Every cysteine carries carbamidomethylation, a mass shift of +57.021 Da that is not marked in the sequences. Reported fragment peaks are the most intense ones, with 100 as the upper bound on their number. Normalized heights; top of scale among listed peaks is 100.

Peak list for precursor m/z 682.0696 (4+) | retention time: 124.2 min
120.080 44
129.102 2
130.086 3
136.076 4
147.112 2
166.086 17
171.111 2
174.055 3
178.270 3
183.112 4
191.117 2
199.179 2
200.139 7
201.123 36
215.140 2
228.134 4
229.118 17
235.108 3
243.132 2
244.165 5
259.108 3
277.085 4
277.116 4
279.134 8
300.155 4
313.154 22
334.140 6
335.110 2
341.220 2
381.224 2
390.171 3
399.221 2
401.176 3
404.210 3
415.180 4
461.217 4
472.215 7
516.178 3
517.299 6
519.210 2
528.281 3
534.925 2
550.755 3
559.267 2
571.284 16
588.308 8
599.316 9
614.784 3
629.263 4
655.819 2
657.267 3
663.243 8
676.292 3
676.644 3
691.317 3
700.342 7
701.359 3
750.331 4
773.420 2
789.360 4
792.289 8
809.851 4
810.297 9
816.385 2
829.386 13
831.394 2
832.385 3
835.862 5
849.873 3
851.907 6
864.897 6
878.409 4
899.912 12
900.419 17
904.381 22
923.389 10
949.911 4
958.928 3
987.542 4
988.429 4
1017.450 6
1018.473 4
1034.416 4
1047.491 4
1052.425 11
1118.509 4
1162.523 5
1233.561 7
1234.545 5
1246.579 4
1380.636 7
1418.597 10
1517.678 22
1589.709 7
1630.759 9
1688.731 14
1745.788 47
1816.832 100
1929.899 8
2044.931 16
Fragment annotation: 120.080 -> immonium F, 129.102 -> y1-H2O, 130.086 -> y1-NH3, 147.112 -> y1, 191.117 -> y3++, 244.165 -> y2, 313.154 -> y5-H2O++, 334.140 -> int(FAD), 381.224 -> y3, 401.176 -> b3, 415.180 -> int(EDAV), 472.215 -> b4, 550.755 -> b9-H2O++, 571.284 -> b5, 614.784 -> b10-H2O++, 700.342 -> y6, 789.360 -> b6, 829.386 -> y7, 900.419 -> y8, 904.381 -> b7, 1017.450 -> b8, 1047.491 -> y9, 1118.509 -> b9, 1162.523 -> y10, 1233.561 -> y11, 1246.579 -> b10, 1380.636 -> y12, 1589.709 -> y14-H2O
ID: REDAVW(+31.99)DLTQVFADFAEGDFHPK
Match confidence: strong
Alternative assignments: none in contention
Modifications: dioxidation on W6
Elemental formula: C123H173N31O40
Calculated monoisotopic mass: 2724.2456 Da
Precursor mass error: +1.4 ppm
Intensity explained: 29%
Source protein: Uncharacterized protein SAV0968 (SAV0968, Q99VC2)
Location: 20-42
Precursor neutral mass: 2724.249 Da
Stretches of unproven order: R1-D3, G18-F20

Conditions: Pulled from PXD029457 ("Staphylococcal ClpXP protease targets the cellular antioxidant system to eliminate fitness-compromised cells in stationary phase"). The origin of the sample is Staphylococcus aureus. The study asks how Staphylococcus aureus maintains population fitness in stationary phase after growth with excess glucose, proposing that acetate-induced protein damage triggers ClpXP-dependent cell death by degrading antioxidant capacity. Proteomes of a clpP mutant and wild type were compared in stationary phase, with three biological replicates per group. 100 µg protein reduced (DTT), alkylated (iodoacetamide), trypsin digested, C18 cleaned; 500 ng on 50 cm PepMap C18 nanoLC, 155 min gradient; Orbitrap Fusion Lumos DDA, HCD, MS1 120k, MS2 30k. Protease: trypsin. Tandem mass spectra were obtained on Orbitrap Fusion Lumos.